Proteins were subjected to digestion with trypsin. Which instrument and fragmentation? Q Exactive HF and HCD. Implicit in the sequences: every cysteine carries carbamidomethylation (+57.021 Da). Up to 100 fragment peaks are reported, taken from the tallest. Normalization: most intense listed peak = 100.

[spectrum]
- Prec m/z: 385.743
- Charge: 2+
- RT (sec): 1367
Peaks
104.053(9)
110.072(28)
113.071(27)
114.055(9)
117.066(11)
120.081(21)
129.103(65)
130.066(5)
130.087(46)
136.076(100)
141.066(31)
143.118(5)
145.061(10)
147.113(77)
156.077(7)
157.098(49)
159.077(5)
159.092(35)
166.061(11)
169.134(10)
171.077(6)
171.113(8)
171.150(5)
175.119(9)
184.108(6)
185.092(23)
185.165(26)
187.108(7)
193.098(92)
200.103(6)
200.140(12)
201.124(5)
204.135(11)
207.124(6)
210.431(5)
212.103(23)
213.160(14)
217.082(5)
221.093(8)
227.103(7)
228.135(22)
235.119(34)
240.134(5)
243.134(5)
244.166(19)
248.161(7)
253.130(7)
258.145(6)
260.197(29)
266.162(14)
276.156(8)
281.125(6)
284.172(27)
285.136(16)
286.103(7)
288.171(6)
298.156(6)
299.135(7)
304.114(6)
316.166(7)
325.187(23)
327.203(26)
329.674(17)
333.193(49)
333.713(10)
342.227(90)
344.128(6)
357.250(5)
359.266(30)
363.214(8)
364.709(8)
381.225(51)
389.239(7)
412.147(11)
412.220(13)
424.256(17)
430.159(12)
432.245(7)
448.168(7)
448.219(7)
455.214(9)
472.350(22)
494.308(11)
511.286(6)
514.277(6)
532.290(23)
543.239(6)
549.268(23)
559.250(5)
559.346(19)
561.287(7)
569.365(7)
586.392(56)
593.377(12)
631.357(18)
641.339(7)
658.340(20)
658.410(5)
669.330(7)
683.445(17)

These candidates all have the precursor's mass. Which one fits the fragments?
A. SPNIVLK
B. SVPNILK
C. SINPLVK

The peptide is SPNIVLK (A). Ion matches (b and y): 11 for A, 7 for B and 6 for C.

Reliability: secure
Ions assigned:
| m/z | ion |
|---|---|
| 129.103 | y1-H2O |
| 130.087 | y1-NH3 |
| 147.113 | y1 |
| 157.098 | a2 |
| 185.092 | b2 |
| 260.197 | y2 |
| 281.125 | b3-H2O |
| 299.135 | b3 |
| 325.187 | internal PNI |
| 327.203 | internal NIV |
| 333.713 | y6-NH3(2+) |
| 342.227 | y6(2+) |
| 359.266 | y3 |
| 412.220 | b4 |
| 424.256 | internal PNIV |
| 472.350 | y4 |
| 511.286 | b5 |
| 569.365 | y5-NH3 |
| 586.392 | y5 |
| 683.445 | y6 |
Likely interfering peptide: SGTSDIVLPHK (3+, m/z 385.21): b2 145.061, y2 284.172, y3 381.225, b5 448.168, y4 494.308, y5 593.377